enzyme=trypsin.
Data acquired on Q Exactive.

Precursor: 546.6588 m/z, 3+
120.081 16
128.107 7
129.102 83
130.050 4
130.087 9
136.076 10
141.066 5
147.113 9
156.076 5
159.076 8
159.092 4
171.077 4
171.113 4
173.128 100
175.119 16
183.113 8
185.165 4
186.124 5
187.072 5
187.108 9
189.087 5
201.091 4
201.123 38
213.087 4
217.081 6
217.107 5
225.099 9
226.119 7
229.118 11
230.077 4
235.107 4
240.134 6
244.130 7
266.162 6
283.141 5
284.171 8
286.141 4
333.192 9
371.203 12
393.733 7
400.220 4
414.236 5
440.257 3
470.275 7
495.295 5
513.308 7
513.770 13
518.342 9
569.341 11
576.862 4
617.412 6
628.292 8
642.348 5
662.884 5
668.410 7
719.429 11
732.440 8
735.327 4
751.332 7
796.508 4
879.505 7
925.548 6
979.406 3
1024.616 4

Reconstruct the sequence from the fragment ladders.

Precursor m/z = 546.6588, charge = 3+, neutral mass = 1636.955 Da.

y ions: C-terminus first, starting mass water plus a proton (19.018):
y1 147.113: +128.095 = K
y2 284.171: +137.058 = H
y3 371.203: +87.032 = S
y4 470.275: +99.072 = V
y5 569.341: +99.066 = V
y6 668.410: +99.069 = V
y7 796.508: +128.098 = K
y8 925.548: +129.040 = E
y9 1024.616: +99.068 = V
Remaining mass between the last y ion and MH+: 613.35 = a gap that this step does not resolve

Together the steps give [gap 613.35]VEKVVVSHK, with each open stretch written as its mass.

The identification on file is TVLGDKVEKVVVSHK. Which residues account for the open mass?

TVLGDK weighs 613.344, for the gap of 613.35.
Total: 1636.951 Da calculated, 1636.955 Da from the precursor.

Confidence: firm, 99%
Assigned peaks:
* 147.113 = y1
* 284.171 = y2
* 371.203 = y3
* 470.275 = y4
* 569.341 = y5
* 668.410 = y6
* 796.508 = y7
* 925.548 = y8
* 1024.616 = y9
* 576.862 = y10^2+
* 662.884 = y12^2+
* 719.429 = y13^2+
* 201.123 = b2
* 129.102 = y1-18
* 130.087 = y1-17
* 266.162 = y2-18
* 183.113 = b2-18
* 173.128 = a2
* 286.141 = int(LGD)
* 400.220 = int(GDKV)
* 414.236 = int(LGDK)